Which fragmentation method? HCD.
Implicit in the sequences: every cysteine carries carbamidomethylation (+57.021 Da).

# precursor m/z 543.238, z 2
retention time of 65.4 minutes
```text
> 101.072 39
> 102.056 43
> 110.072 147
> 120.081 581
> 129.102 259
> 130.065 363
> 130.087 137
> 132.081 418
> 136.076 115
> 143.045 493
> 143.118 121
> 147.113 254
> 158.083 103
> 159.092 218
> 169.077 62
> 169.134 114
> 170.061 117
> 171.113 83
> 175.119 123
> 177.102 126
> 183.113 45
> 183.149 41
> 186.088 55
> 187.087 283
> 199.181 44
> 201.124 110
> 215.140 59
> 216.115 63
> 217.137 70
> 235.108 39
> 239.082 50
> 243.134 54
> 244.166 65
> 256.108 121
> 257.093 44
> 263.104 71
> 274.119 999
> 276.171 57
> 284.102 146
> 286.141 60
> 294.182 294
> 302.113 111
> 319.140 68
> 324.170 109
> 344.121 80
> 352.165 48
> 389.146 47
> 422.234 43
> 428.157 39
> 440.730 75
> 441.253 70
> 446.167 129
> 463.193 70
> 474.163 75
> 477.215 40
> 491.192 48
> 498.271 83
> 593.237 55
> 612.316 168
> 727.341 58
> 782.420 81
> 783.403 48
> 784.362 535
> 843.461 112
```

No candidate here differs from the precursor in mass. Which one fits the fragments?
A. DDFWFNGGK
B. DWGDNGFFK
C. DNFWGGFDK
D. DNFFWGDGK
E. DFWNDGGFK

It's B: DWGDNGFFK. The counts of b and y ions that match are 1 for A, 9 for B, 1 for C, 1 for D and 3 for E.

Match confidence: very high
Assignments: 274.119 a2, 120.081 Imm-F, 784.362 y7, 294.182 y2, 129.102 y1-H2O, 147.113 y1, 159.092 Imm-W, 612.316 y5, 284.102 b2-H2O, 130.087 y1-NH3, 446.167 a4, 302.113 b2, 498.271 y4, 344.121 GDNG internal, 474.163 b4, 441.253 y3, 319.140 NGF internal, 727.341 y6, 276.171 y2-H2O, 352.165 GFF internal, 477.215 y8-NH3++